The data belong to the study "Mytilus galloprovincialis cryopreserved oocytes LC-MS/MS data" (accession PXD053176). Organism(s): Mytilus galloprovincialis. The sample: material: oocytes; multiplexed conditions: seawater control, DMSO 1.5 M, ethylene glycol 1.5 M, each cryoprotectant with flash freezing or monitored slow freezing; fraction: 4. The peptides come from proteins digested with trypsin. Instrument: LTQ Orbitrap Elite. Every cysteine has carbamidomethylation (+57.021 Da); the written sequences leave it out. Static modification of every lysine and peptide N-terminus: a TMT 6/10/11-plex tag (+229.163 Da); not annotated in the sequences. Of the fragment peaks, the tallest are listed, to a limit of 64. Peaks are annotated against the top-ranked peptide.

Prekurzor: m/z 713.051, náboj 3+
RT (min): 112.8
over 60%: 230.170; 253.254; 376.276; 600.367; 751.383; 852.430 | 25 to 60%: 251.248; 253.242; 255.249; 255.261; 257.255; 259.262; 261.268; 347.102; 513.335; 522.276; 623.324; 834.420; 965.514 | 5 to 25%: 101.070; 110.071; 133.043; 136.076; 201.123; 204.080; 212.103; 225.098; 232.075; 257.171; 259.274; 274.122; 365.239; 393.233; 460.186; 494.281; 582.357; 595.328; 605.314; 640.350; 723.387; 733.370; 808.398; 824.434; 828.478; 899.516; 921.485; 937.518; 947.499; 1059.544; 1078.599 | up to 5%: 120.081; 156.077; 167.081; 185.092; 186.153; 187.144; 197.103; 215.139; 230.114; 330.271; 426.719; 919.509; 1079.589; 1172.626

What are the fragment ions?
376.28 (y1 +K), 513.34 (y2 +H), 257.17 (y2 2+), 600.37 (y3 +S), 828.48 (y5 +DI), 899.52 (y6 +A), 1059.54 (y7 +C), 1172.63 (y8 +L), 393.23 (b1 +Y), 522.28 (b2 +E), 623.32 (b3 +T), 751.38 (b4 +Q), 852.43 (b5 +T), 965.51 (b6 +L), 1078.60 (b7 +L), 582.36 (y3-H2O), 605.31 (b3-H2O), 733.37 (b4-H2O), 834.42 (b5-H2O), 947.50 (b6-H2O), 365.24 (a1), 494.28 (a2), 595.33 (a3), 723.39 (a4), 824.43 (a5), 937.52 (a6), 187.14 (TL-CO internal), 197.10 (SH-CO internal), 201.12 (IS internal), 204.08 (CA-CO internal), 212.10 (TQ-H2O internal), 215.14 (TL internal), 225.10 (SH internal), 230.11 (TQ internal), 232.08 (CA internal), 274.12 (LC internal), 347.10 (CAD internal), 460.19 (LCAD internal), 101.07 (Imm-Q), 110.07 (Imm-H), 133.04 (Imm-C(cam)), 136.08 (Imm-Y), 230.17 (intact tag)

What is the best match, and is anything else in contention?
{"YETQTLLCADISHK": 0.99}

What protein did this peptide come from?
Aubergine (MGAL_10B073040, A0A8B6G8F3), residues 269 to 282 (shared; other genes: 1).

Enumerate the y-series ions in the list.
y1, y2, y3, y5, y6, y7 and y8.

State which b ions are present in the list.
b1, b2, b3, b4, b5, b6 and b7.